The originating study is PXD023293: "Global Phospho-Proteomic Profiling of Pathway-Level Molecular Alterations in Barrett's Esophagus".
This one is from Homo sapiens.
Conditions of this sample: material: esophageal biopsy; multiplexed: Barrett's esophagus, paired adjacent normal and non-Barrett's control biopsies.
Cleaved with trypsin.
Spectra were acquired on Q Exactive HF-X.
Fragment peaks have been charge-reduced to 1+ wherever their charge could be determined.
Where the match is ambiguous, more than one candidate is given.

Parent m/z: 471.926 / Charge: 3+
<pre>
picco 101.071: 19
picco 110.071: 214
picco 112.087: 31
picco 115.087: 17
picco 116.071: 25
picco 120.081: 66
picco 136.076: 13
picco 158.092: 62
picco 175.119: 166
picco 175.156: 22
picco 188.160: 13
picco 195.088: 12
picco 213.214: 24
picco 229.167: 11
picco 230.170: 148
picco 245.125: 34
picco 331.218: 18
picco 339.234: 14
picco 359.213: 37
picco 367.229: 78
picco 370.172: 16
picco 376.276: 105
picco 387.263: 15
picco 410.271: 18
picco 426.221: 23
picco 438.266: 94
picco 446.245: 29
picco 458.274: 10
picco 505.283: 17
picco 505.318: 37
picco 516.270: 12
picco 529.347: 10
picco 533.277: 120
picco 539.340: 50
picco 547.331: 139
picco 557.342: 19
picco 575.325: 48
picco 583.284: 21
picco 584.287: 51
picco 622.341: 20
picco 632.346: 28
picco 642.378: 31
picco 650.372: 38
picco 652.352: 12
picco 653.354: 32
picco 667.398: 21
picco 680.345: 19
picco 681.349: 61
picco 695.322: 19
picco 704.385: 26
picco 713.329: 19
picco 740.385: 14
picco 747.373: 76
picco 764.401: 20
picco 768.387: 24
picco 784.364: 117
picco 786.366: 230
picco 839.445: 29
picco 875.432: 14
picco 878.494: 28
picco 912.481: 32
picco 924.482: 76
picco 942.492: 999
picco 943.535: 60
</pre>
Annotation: [(376.276, "y1"), (539.340, "y2"), (667.398, "y3"), (839.445, "y5"), (367.229, "b1"), (438.266, "b2"), (575.325, "b3"), (632.346, "b4"), (747.373, "b5"), (875.432, "b6"), (650.372, "y3-NH3"), (339.234, "a1"), (410.271, "a2"), (547.331, "a3"), (101.071, "immonium Q"), (110.071, "immonium H"), (136.076, "immonium Y"), (230.170, "cleaved tag")]
First choice: [+229.1629]-HAHGDQYK[+229.1629], secure
Monoisotopic mass: 1412.7566 Da | Explained intensity: 29% | Bond coverage: 7 of 7 | Neutral mass: 1412.756 Da